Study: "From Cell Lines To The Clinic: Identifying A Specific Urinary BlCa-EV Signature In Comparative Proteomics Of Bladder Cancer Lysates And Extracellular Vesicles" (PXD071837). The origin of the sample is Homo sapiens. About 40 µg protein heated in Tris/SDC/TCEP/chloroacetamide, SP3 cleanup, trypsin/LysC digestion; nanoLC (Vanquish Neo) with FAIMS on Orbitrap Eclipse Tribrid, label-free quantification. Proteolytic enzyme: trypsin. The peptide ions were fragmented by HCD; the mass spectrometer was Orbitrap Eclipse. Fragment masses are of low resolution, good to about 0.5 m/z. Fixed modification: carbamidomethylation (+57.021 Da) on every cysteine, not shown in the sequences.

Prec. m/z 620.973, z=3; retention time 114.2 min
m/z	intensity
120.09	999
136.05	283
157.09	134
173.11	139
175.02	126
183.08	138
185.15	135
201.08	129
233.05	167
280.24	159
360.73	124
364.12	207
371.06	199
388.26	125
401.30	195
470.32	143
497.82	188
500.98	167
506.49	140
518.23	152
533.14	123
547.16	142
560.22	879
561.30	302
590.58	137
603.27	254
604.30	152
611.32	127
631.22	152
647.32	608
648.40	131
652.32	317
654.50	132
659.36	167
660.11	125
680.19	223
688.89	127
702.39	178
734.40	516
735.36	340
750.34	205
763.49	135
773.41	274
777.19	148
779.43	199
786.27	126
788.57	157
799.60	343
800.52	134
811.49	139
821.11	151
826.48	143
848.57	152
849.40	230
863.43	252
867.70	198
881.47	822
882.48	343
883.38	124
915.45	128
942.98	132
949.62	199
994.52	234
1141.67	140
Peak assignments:
immonium F 120.09
immonium Y 136.05
y(3) 364.12
y(9) 2+ 497.82
y(5) or b(5) 560.22
y(6) 647.32
y(6) isotope 648.40
b(6)-H2O 702.39
y(7) 734.40
y(8)-H2O 863.43
y(8) or y(15) 2+ 881.47
y(9) 994.52
y(10) 1141.67
Rank 1: VSYPLCFIFSSPVGCK
Chance of being right: 99%
PTMs: only the fixed ones
Calculated mass: 1859.8950 Da
Matched intensity: 38%
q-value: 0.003
Measured neutral mass: 1859.897 Da
Order not fixed by the main ion series: V1-C6, I8-F9, S11-V13, G14-K16